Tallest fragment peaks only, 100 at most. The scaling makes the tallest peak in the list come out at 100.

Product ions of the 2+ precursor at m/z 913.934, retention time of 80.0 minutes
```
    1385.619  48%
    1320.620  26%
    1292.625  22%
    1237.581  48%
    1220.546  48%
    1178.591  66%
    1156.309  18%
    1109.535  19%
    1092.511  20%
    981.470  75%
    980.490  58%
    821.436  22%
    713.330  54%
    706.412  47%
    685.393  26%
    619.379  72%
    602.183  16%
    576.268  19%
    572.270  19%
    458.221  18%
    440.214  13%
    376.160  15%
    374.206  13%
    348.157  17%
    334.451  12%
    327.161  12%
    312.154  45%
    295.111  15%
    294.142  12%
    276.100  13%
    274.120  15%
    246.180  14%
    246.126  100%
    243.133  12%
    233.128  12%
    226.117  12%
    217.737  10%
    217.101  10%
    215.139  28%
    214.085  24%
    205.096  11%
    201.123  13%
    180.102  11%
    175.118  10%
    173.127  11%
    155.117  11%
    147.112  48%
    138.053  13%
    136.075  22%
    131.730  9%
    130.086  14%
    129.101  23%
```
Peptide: EISIM[+15.9949]QQC[+57.0215]DSPYIVK
Conf.: confident, 99%
PTMs: oxidation on M5 and carbamidomethylation on C8
Formula: C78H127N19O27S2
Calculated monoisotopic mass: 1825.8590 Da
Intensity explained: 50%
Backbone bonds with an ion: 9 of 14
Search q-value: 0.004
Source protein: STK3 (MEDL_51268, A0A8S3UD86)
Taxon: Mytilus edulis
Observed mass: 1825.853 Da
Residues the ladder does not order: E1-I2, S3-M5, P11-I13
Matched peaks:
mz,ion
981.470,y8
619.379,y5
147.112,y1
1220.546,y10-NH3
1237.581,y10
706.412,y6
312.154,b3-H2O
215.139,a2
1320.620,y11-CH4SO
129.101,y1-H2O
136.075,immonium Y
821.436,y7
1092.511,y9-NH3
1109.535,y9
572.270,b5-H2O
348.157,internal SIM[+15.9949]
246.180,y2
130.086,y1-NH3
201.123,internal IS
374.206,internal PYI
276.100,internal M[+15.9949]Q
243.133,b2
173.127,internal IS-CO

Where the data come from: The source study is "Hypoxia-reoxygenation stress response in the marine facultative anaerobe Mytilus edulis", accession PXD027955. organism=Mytilus edulis. Conditions of this sample: material: digestive gland mitochondria; extract: phosphoprotein enrichment; treatment: hypoxia-reoxygenation (10 min anoxia, 15 min reoxygenation). Digestion: trypsin. Instrument used: Q Exactive.